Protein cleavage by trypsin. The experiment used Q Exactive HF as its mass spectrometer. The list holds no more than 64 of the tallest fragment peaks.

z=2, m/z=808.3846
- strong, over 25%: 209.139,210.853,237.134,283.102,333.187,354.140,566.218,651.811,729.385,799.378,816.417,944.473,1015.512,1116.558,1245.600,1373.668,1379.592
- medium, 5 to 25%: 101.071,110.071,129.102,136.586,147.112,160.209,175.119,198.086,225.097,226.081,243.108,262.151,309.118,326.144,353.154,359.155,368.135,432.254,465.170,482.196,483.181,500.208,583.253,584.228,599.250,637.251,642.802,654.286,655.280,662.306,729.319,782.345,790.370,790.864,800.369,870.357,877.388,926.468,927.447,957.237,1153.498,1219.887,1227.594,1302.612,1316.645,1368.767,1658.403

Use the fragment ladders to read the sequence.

Taking the precursor at m/z 808.3846 with its charge of 2+, we get a neutral mass of 1614.755 Da.

With water plus a proton (19.018) as the starting point, the y ladder from the C-terminus reads:
y1 175.119: +156.101 = R
y2 262.151: +87.032 = S
y3 333.187: +71.036 = A
y4 432.254: +99.067 = V
y 729.385: +297.131 = unidentified residues
y 816.417: +87.032 = S
y 944.473: +128.056 = Q
y 1015.512: +71.039 = A
y 1116.558: +101.046 = T
y 1245.600: +129.042 = E
y 1316.645: +71.045 = A
y 1373.668: +57.023 = G
MH+ minus the last y ion: 242.09 = a gap that could be N + Q

b series (read from the N-terminus; start 1.007, a proton):
b2 243.108: +242.101 = a gap that could be N + Q
b 500.208: +257.100 = a gap that could be A + W, or C(+57.02) + P, or E + Q

Together the steps give <gap 242.101>GAETAQS<gap 297.131>VASR, with each open stretch written as its mass.

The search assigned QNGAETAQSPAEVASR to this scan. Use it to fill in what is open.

QN weighs 242.102, for the gap of 242.101.
PAE weighs 297.132, for the gap of 297.131.
Whole peptide: calculated 1614.760 Da, measured 1614.755.

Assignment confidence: 99%
Ion assignments:
y(1) +R: 175.119
y(2) +S: 262.151
y(3) +A: 333.187
y(4) +V: 432.254
y(7) +PAE: 729.385
y(8) +S: 816.417
y(9) +Q: 944.473
y(10) +A: 1015.512
y(11) +T: 1116.558
y(12) +E: 1245.600
y(13) +A: 1316.645
y(14) +G: 1373.668
b(2) +QN: 243.108
b(5) +GAE: 500.208
y(9)-H2O: 926.468
y(9)-NH3: 927.447
y(12)-H2O: 1227.594
b(2)-H2O: 225.097
b(2)-NH3: 226.081
b(3)-NH3: 283.102
b(4)-H2O: 353.154
b(4)-NH3: 354.140
b(5)-H2O: 482.196
b(5)-NH3: 483.181
b(6)-NH3: 584.228
b(7)-H2O: 654.286
b(8)-H2O: 782.345
b(9)-NH3: 870.357
a(1): 101.071
parent-H2O^2: 799.378
GAET internal: 359.155